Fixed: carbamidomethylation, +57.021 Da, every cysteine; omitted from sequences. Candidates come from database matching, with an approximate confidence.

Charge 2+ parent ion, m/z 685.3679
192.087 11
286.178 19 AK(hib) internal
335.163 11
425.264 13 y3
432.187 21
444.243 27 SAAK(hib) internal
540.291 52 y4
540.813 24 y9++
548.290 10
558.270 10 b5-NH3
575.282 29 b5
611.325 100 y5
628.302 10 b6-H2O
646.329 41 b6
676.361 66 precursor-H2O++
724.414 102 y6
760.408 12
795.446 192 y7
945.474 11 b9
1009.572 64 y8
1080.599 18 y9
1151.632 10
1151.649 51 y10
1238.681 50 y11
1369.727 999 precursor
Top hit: MSAAK(hib)AIADHIR
Confidence: 90%
Mass error: +2.1 ppm
Stretches of unproven order: H10-R12

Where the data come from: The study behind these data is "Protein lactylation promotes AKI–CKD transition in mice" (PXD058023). The analysed material came from Mus musculus. Experimental condition: material: kidney. The proteins underwent trypsin digestion. The data come from timsTOF Pro. Note that fragments of known charge are reported as if singly charged.